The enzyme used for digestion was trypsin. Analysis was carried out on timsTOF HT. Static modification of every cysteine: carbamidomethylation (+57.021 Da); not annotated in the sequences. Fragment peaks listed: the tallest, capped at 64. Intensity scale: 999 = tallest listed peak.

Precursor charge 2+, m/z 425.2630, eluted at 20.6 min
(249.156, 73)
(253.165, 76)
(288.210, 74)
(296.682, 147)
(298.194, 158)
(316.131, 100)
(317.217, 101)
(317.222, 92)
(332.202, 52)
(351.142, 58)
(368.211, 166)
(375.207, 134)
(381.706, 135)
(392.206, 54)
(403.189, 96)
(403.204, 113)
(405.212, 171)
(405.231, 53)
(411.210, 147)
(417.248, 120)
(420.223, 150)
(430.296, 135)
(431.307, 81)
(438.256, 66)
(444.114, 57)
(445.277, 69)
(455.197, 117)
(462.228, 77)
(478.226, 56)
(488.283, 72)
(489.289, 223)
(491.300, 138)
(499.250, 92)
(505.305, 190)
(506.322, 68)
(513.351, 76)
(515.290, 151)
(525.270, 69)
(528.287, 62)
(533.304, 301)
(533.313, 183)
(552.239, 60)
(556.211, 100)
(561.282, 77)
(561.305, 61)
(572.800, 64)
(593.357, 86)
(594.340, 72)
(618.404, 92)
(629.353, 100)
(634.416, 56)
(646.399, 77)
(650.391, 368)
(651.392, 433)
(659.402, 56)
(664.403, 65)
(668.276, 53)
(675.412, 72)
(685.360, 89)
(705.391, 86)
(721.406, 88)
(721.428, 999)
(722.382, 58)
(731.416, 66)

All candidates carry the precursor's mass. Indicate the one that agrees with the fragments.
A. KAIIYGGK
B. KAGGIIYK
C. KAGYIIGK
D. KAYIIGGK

Answer C: KAGYIIGK. b and y ions matched: 3 for A, 3 for B, 8 for C and 3 for D.

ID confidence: very strong, 99%
Identified fragments: 317.217 [y3]; 403.204 [b4-NH3]; 405.212 [int(AGYI)]; 420.223 [b4]; 430.296 [y4]; 515.290 [b5-H2O]; 533.304 [b5]; 593.357 [y5]; 629.353 [b6-NH3]; 646.399 [b6]; 650.391 [y6]; 721.428 [y7]